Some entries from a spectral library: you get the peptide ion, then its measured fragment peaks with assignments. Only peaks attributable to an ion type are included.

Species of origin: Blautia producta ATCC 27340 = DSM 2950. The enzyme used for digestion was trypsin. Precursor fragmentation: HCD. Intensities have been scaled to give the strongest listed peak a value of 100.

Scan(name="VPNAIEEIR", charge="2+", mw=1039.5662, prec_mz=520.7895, ms2={
    102.054: (19, "imm(E)"),
    169.132: (19, "a2"),
    175.118: (14, "y1"),
    184.107: (7, "internal-PN-CO"),
    197.126: (13, "b2"),
    212.101: (31, "internal-PN"),
    283.137: (22, "internal-PNA"),
    288.200: (33, "y2"),
    417.242: (12, "y3"),
    462.739: (14, "y8-NH3++"),
    471.252: (83, "y8++"),
    512.272: (7, "prec-NH3++"),
    546.283: (54, "y4"),
    659.365: (43, "y5"),
    730.404: (66, "y6"),
    827.421: (12, "y7-NH3"),
    844.444: (100, "y7"),
    941.495: (31, "y8")
})
Confidence: secure

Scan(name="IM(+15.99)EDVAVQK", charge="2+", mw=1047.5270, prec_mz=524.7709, ms2={
    101.071: (14, "imm(Q)"),
    102.054: (27, "imm(E)"),
    129.101: (95, "y1-H2O"),
    130.085: (31, "y1-NH3"),
    147.112: (34, "y1"),
    197.127: (24, "b2-CH4SO"),
    257.159: (21, "y2-H2O"),
    258.143: (31, "y2-NH3"),
    261.125: (32, "b2"),
    275.169: (27, "y2"),
    374.236: (16, "y3"),
    436.225: (17, "y8-CH4SO++"),
    445.273: (27, "y4"),
    468.227: (21, "y8++"),
    492.770: (35, "prec-CH4SO++"),
    544.340: (23, "y5"),
    659.368: (28, "y6"),
    770.396: (12, "y7-H2O"),
    788.413: (100, "y7"),
    871.440: (29, "y8-CH4SO"),
    935.443: (40, "y8")
})
Confidence: secure